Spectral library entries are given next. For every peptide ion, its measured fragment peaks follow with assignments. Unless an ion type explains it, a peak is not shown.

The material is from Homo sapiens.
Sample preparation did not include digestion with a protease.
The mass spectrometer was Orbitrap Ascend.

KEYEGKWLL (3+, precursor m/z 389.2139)
132.102,"628" = y1 / 136.076,"999" = immonium Y / 159.092,"863" = immonium W / 240.134,"441" = b2-H2O / 258.145,"240" = b2 / 421.208,"482" = b3
461.228,"224" = b7++ / 607.268,"172" = b5 / 735.367,"425" = b6
P(correct): 99%

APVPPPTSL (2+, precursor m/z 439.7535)
132.102,"847" = y1 / 141.102,"342" = a2 / 169.097,"223" = b2 / 201.124,"251" = y2-H2O / 219.134,"999" = y2 / 250.155,"165" = b3-H2O
268.166,"108" = b3 / 365.220,"335" = b4 / 393.214,"514" = int. PPPT / 417.233,"103" = y4 / 462.272,"460" = b5 / 480.247,"138" = int. PPPTS
496.277,"111" = y5-H2O / 514.288,"246" = y5 / 593.329,"423" = y6-H2O / 611.341,"242" = y6 / 632.380,"94" = a7 / 642.362,"274" = b7-H2O
660.372,"272" = b7 / 719.408,"124" = a8 / 729.392,"241" = b8-H2O / 747.402,"404" = b8
P(correct): 99%

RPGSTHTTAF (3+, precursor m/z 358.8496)
110.071,"174" = immonium H / 120.081,"999" = immonium F / 166.086,"365" = y1 / 254.161,"126" = b2 / 309.659,"30" = b6-H2O++ / 499.262,"179" = b5
608.326,"439" = a6 / 636.321,"416" = b6 / 719.359,"340" = b7-H2O / 737.369,"241" = b7 / 820.406,"507" = b8-H2O / 891.444,"141" = b9-H2O
P(correct): 99%

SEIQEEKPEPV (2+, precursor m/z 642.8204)
189.087,"420" = a2 / 215.139,"999" = y2 / 217.082,"539" = b2 / 227.103,"64" = int. PE / 242.150,"272" = int. IQ / 258.109,"68" = int. QE
330.167,"109" = b3 / 371.193,"60" = int. EIQ / 441.235,"176" = y4 / 458.226,"62" = b4 / 484.241,"53" = int. EEKP / 526.268,"64" = y9-NH3++
569.256,"42" = b5-H2O / 569.332,"194" = y5 / 587.269,"79" = b5 / 698.372,"277" = y6 / 809.404,"161" = y7-H2O / 827.415,"742" = y7
937.465,"354" = y8-H2O / 938.450,"617" = y8-NH3 / 955.473,"555" = y8 / 1068.556,"540" = y9 / 1070.501,"480" = b9
P(correct): 99%

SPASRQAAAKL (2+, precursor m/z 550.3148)
260.197,"32" = y2 / 698.356,"15" = b7 / 741.401,"11" = a8 / 769.395,"77" = b8 / 812.435,"35" = a9 / 840.433,"204" = b9
968.529,"75" = b10 / 1012.589,"19" = y10 / 1099.622,"999" = p
P(correct): 99%